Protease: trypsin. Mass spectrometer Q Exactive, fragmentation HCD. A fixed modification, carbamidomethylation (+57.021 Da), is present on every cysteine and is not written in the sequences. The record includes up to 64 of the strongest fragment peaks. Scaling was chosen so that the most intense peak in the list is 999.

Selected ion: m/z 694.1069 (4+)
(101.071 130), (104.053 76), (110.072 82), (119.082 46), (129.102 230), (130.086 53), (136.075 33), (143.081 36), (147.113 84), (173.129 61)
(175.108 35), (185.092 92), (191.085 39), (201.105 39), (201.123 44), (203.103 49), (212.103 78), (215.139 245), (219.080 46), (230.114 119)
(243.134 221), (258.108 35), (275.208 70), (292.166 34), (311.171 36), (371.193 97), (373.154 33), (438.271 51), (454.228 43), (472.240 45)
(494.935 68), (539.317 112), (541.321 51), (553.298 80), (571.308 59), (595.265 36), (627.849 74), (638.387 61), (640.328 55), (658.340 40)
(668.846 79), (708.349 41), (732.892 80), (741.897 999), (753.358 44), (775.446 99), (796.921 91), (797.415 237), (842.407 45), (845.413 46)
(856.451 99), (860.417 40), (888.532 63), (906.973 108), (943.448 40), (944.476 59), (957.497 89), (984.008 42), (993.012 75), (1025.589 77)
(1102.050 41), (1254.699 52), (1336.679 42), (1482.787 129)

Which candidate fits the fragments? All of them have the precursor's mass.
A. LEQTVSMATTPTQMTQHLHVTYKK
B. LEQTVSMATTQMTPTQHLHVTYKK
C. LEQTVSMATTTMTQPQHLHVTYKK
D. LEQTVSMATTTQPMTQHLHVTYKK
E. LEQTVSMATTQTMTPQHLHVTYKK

D - LEQTVSMATTTQPMTQHLHVTYKK. b and y ions that find a matching peak: 22 for A, 22 for B, 20 for C, 25 for D and 23 for E.

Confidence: almost certain, 99%
Assignments:
imm Q	101.071
imm M	104.053
imm H	110.072
y1-H2O	129.102
y1-NH3	130.086
imm Y	136.075
y1	147.113
int(TV-CO)	173.129
int(TT-CO)	175.108
int(TT-H2O)	185.092
int(SM-CO)	191.085
int(TV)	201.123
int(TT)	203.103
int(QT-H2O)	212.103
a2	215.139
int(SM)	219.080
int(QT)	230.114
b2	243.134
int(EQ)	258.108
y2	275.208
int(YK)	292.166
b3	371.193
y3	438.271
b4-H2O	454.228
b4	472.240
y12^3	494.935
y4	539.317
b5-H2O	553.298
b5	571.308
int(PMTQH)	595.265
y10^2	627.849
y5	638.387
b6-H2O	640.328
b6	658.340
int(PMTQHL)	708.349
y12-H2O^2	732.892
y12^2	741.897
y6	775.446
y13-H2O^2	796.921
y13-NH3^2	797.415
b8-H2O	842.407
y14^2	856.451
b8	860.417
y7	888.532
y15^2	906.973
b17^2	943.448
y16^2	957.497
y17-H2O^2	984.008
y17^2	993.012
y8	1025.589
y19^2	1102.050
y10	1254.699
y12	1482.787